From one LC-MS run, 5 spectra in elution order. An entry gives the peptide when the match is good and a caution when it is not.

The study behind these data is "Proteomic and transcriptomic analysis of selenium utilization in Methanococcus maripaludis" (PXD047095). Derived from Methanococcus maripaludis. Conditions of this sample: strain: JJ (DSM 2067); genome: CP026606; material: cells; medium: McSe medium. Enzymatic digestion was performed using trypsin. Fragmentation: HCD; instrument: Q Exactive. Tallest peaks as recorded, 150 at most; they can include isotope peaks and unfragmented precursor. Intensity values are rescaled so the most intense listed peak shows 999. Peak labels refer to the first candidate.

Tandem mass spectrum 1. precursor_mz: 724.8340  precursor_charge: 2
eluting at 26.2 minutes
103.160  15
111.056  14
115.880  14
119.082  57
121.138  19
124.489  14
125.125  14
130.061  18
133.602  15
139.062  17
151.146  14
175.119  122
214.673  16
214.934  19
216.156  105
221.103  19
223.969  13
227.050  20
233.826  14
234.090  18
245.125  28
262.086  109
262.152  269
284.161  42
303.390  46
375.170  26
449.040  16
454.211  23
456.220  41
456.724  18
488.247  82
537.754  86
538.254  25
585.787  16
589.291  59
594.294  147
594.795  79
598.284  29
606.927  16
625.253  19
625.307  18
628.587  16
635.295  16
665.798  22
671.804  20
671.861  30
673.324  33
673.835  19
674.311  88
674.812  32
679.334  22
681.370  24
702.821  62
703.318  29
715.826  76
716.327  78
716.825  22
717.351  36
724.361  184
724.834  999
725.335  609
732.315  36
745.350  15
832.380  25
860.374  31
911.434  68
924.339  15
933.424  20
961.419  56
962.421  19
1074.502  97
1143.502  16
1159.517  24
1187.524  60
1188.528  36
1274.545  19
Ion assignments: 724.834 precursor(2+), 725.335 precursor(2+) 13C, 262.152 y2, 594.294 y9(2+), 175.119 y1, 262.086 b2, 1074.502 y8, 674.311 y10(2+), 537.754 y8(2+), 488.247 y4, 594.795 y9(2+) 13C, 716.327 precursor-NH3(2+), 715.826 precursor-H2O(2+), 911.434 y7, 1187.524 b9, 589.291 y5, 961.419 b7, 456.220 y7(2+), 732.315 b5, 717.351 y6, 1188.528 b9 13C, 674.812 y10(2+) 13C, 860.374 b6, 245.125 y2-NH3, 375.170 b3, 538.254 y8(2+) 13C, 832.380 a6, 1159.517 a9, 665.798 y10-NH3(2+), 716.825 precursor-NH3(2+) 13C, 933.424 a7, 962.421 b7 13C, 1274.545 b10, 456.724 y7(2+) 13C, 234.090 a2, 585.787 y9-NH3(2+)
Possible identities:
1. TC(+57.02)LYH(+57.02)QTPESR (0.90)
Backbone bonds with an ion: 9 of 10
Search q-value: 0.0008
Neutral mass: 1447.653 Da
Residues the ladder does not order: P8-E9

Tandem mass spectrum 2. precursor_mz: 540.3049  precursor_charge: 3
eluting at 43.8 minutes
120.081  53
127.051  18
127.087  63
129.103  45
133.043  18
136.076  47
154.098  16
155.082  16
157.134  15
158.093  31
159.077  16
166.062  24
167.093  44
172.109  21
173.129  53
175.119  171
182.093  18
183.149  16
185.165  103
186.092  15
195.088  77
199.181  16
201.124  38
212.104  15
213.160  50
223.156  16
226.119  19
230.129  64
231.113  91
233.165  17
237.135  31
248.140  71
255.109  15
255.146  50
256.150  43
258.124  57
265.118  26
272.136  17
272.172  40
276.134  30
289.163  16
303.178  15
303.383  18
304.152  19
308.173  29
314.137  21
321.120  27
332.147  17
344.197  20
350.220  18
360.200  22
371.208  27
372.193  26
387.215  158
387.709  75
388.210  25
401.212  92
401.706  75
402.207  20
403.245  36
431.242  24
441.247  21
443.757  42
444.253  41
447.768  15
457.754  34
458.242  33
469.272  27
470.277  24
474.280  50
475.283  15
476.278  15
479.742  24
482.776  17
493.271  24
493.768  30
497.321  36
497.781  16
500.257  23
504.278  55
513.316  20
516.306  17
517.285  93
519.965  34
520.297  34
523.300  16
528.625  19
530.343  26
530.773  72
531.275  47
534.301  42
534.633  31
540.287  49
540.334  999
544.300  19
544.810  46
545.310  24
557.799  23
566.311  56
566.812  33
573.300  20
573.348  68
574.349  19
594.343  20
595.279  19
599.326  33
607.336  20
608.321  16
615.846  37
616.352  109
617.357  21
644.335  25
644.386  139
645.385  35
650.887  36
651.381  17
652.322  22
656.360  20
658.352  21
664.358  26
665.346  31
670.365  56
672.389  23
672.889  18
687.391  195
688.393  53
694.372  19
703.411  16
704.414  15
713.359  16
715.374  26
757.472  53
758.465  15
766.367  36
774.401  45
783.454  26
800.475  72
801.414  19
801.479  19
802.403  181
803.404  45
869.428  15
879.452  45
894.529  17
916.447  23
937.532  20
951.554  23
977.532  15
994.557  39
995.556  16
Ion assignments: 687.391 y6, 802.403 b7-NH3, 175.119 y1, 616.352 y5, 185.165 internal-IV-CO, 517.285 y4, 401.212 b7-H2O(2+), 195.088 internal-HG, 401.706 b7-NH3(2+), 800.475 y7, 248.140 a2, 258.124 b2-H2O, 670.365 y6-NH3, 566.311 y10(2+), 120.081 F immonium, 688.393 y6 13C, 213.160 internal-IV, 803.404 b7-NH3 13C, 167.093 internal-HG-CO, 534.301 precursor-H2O(3+), 994.557 y9, 615.846 y11(2+), 403.245 y3, 457.754 b8-H2O(2+), 458.242 b8-NH3(2+), 599.326 y5-NH3, 566.812 y10(2+) 13C, 534.633 precursor-H2O(3+) 13C, 665.346 b6-NH3, 158.093 y1-NH3, 237.135 internal-VH, 493.768 b9-NH3(2+), 276.134 b2, 308.173 internal-GHI, 469.272 y8(2+), 371.208 b3-H2O, 664.358 b6-H2O, 372.193 b3-NH3, 783.454 y7-NH3, 493.271 b9-H2O(2+), 500.257 y4-NH3, 672.389 y12(2+), 557.799 y10-NH3(2+), 617.357 y5 13C, 607.336 b5-H2O, 937.532 y8, 344.197 y6(2+), 402.207 b7-NH3(2+) 13C, 801.414 b7-H2O, 801.479 y7 13C, 672.889 y12(2+) 13C, 350.220 internal-IVH, 332.147 internal-HGH, 995.556 y9 13C, 608.321 b5-NH3, 497.781 y9(2+), 977.532 y9-NH3
Possible identities:
1. QFIVHGHIAVNGK(+43.01)R (0.80)
Neutral mass: 1617.893 Da

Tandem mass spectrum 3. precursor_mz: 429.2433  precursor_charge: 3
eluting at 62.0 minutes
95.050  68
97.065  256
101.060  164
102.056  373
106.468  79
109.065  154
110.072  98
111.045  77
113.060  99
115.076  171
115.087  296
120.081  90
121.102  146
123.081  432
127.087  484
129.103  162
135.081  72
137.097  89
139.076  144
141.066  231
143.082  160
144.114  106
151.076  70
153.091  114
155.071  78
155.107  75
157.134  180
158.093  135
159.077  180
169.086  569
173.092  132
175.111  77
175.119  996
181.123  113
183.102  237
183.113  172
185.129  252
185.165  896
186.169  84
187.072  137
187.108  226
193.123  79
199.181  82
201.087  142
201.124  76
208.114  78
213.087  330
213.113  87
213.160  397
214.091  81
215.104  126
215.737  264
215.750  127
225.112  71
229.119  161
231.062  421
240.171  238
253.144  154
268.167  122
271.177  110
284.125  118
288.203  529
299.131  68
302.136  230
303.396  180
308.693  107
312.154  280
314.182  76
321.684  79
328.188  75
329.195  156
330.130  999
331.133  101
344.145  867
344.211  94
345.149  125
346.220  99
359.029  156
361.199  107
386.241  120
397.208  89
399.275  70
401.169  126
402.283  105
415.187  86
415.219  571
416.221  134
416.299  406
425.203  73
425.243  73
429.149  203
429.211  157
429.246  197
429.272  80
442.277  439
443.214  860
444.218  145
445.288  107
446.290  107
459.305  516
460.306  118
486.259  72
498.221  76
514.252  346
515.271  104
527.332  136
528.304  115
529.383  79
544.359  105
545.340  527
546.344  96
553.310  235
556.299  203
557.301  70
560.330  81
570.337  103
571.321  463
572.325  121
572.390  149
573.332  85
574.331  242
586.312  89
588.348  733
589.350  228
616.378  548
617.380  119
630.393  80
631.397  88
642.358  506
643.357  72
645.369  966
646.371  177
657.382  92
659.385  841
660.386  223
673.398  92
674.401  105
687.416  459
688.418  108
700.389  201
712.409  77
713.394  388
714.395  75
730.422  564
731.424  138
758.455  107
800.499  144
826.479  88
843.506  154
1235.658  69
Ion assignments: nothing assigned
Possible identities: unassigned
Neutral mass: 1284.708 Da

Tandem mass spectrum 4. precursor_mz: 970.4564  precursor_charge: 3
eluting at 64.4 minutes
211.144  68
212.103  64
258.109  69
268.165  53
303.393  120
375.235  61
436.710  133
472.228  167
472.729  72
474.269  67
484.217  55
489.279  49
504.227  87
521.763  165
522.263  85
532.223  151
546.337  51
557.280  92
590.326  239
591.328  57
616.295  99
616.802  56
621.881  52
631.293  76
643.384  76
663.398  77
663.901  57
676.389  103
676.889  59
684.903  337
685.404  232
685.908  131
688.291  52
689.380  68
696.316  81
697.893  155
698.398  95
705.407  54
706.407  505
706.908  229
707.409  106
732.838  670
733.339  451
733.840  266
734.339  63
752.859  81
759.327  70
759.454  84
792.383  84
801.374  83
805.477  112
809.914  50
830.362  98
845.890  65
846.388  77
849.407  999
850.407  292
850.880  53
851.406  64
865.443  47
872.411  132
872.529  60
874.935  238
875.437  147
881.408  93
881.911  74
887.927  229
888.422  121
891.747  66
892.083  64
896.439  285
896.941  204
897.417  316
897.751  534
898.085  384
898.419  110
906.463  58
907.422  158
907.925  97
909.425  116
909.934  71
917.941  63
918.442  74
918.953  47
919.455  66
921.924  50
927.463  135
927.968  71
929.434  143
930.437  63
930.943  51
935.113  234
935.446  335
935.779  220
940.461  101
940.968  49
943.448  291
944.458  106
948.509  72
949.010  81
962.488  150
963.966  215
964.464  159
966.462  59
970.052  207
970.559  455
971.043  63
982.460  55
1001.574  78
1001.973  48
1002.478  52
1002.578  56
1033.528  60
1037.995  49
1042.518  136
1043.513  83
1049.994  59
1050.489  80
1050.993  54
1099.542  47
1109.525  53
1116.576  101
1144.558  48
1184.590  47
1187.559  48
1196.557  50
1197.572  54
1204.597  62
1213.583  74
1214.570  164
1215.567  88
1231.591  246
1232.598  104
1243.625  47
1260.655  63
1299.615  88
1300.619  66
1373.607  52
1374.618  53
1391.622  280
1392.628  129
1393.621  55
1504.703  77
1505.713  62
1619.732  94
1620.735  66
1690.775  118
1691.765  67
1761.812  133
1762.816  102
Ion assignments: nothing assigned
Possible identities: no confident match
Neutral mass: 2908.347 Da

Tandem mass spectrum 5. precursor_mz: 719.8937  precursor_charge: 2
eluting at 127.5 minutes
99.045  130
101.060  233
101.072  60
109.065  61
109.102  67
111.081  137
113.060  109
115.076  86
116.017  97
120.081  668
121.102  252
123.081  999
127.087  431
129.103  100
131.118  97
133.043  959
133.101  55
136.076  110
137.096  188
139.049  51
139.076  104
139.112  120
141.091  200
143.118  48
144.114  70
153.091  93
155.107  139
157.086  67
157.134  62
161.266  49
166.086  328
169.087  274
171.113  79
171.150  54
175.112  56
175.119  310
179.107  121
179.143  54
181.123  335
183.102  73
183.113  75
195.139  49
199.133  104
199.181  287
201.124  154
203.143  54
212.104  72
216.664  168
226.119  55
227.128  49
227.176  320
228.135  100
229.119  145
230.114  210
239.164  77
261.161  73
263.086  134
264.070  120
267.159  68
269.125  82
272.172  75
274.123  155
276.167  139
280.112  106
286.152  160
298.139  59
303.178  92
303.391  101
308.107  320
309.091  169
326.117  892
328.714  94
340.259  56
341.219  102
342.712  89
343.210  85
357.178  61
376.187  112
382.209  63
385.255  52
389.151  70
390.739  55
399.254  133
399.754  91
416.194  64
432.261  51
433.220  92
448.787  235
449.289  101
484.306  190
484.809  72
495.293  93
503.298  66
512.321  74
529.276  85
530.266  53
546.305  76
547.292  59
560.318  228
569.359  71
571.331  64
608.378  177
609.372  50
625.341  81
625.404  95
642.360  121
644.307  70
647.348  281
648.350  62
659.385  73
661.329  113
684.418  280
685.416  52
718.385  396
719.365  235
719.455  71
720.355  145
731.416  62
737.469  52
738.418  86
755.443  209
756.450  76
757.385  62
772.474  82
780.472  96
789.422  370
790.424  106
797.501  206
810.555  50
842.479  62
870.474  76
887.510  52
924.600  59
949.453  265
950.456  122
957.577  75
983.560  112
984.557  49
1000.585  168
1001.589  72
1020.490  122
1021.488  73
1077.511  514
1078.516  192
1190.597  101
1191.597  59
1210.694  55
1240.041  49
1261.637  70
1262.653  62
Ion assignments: 133.043 C(cam) immonium, 326.117 y2, 120.081 F immonium, 166.086 y1, 227.176 b2, 308.107 y2-H2O, 199.181 a2, 755.443 b6-NH3, 608.378 b5-NH3, 1000.585 b8, 983.560 b8-NH3, 625.404 b5, 772.474 b6, 756.450 b6-NH3 13C, 1001.589 b8 13C, 340.259 b3, 984.557 b8-NH3 13C
Possible identities:
1. ILINK(+43.01)FLDLC(+57.02)F (0.90)
Backbone bonds with an ion: 7 of 10
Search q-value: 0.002
Neutral mass: 1437.773 Da
Residues the ladder does not order: N4-K5, L7-D8